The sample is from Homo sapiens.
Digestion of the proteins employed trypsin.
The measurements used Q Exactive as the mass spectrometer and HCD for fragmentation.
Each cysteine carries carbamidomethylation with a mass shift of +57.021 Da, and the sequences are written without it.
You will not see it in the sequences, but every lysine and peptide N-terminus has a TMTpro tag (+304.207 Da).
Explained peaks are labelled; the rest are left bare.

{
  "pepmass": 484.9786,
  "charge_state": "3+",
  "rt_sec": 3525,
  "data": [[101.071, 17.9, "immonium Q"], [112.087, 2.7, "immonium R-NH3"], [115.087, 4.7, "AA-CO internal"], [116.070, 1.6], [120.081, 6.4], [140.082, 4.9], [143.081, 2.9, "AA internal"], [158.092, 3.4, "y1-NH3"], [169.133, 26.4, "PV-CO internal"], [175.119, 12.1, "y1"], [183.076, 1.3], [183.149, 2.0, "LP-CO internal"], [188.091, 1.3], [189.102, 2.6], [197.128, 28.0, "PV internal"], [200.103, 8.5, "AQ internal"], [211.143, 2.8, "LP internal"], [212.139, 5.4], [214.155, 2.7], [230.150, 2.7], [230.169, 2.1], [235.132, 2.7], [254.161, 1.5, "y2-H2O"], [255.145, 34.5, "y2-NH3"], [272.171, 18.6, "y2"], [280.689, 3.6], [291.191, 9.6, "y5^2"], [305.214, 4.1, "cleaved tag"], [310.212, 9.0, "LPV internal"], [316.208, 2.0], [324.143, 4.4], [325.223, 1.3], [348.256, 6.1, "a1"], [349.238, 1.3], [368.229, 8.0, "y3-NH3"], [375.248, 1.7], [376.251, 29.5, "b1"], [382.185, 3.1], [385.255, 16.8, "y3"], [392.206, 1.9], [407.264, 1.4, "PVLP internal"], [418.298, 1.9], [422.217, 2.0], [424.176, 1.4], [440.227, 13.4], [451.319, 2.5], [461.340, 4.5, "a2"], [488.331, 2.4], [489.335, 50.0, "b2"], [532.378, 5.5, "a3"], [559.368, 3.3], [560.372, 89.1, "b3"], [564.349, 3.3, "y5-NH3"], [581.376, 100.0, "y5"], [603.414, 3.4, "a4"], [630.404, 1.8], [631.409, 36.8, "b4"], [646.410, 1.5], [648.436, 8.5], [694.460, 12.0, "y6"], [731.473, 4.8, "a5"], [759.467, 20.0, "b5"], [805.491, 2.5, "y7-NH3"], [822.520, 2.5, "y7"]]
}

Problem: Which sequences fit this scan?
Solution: ALAAQLPVLPR
Assignment confidence: very strong

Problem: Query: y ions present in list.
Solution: y1, y2, y3, y5, y6 and y7.

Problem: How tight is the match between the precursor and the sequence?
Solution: Calc. m/z 484.9789, error -0.6 ppm.

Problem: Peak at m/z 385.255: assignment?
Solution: The identity of the m/z 385.255 peak is y3: the last 3 residues (LPR), charge 1+.